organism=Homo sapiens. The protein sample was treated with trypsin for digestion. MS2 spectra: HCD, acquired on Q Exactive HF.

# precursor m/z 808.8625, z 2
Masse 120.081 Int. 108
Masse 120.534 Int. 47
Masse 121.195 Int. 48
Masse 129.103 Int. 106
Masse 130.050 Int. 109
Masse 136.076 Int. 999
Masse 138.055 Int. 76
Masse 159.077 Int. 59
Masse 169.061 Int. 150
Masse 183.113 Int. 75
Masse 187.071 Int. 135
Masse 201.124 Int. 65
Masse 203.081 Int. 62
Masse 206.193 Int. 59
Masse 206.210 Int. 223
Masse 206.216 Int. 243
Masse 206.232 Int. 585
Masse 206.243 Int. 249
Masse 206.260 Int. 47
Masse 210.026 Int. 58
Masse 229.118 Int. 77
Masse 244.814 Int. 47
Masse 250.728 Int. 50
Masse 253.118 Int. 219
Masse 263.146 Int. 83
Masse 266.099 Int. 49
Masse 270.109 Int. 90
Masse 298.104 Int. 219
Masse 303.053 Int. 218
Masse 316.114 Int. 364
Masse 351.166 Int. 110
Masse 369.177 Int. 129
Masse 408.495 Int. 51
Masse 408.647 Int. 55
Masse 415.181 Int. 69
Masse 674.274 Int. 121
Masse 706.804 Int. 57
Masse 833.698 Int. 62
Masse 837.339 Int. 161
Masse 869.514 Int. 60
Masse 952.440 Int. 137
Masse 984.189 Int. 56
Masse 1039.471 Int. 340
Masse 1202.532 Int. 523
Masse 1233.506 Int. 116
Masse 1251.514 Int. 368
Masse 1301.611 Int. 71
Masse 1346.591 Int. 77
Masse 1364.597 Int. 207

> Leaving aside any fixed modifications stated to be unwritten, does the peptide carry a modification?
No, none.

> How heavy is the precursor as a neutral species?
1615.710 Da, i.e. (m/z − 1.00728) × 2.

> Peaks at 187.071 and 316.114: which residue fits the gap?
gap=129.043; residue=glutamate (E); residue mass=129.043

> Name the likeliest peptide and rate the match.
* EGEVYSADREDLYA, 99%

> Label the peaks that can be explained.
136.076 is imm. Y, 159.077 is a2, 169.061 is b2-H2O, 187.071 is b2, 201.124 is int EV-CO, 229.118 is int EV, 253.118 is y2, 298.104 is b3-H2O, 316.114 is b3, 415.181 is b4, 952.440 is y8, 1039.471 is y9, 1202.532 is y10, 1233.506 is b11-H2O, 1251.514 is b11, 1301.611 is y11, 1346.591 is b12-H2O, 1364.597 is b12

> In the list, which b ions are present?
b2, b3, b4, b11 and b12.

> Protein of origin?
Pre-mRNA-processing-splicing factor 8 (PRPF8, Q6P2Q9), residues 2322 to 2335.

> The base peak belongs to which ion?
m/z 136.076 corresponds to imm. Y, i.e. the immonium ion of tyrosine.